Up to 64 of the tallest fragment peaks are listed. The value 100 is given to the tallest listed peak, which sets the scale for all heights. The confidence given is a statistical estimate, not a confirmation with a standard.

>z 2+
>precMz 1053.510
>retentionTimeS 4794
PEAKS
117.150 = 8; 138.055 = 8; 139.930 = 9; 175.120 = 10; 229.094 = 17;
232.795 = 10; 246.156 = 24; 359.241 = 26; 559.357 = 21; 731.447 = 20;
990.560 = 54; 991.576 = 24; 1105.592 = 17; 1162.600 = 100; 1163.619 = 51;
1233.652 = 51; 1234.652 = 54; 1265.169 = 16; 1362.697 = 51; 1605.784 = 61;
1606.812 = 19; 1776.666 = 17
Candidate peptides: {"VANNTNEEAGDGTTTATVLAR at M+1": 0.85, "something else": 0.15}
Elemental formula: C84H141N27O36
Monoisotopic mass: 2104.0033 Da
Bonds covered: 11 of 20
From protein: 60 kDa heat shock protein, mitochondrial (HSPD1, P10809)
Species: Homo sapiens
Measured neutral mass: 2105.005 Da (M+1 peak)
Residues the ladder does not order: V1-T5, N6-E7, G12-T14, T15-A16, T17-V18
Peak identities: y12 (1162.60), y16 (1605.78), y13 isotope (1234.65), y10 (990.56), y13 (1233.65), y14 (1362.70), y3 (359.24), y2 (246.16), y5 (559.36), y7 (731.45), NN internal (229.09), y11 (1105.59), y1 (175.12)

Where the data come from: Species sampled: Homo sapiens. Sample details: strain: HEK293T; material: cells; method: Q Exactive, data-dependent MS/MS. MS2 fragmentation method: HCD.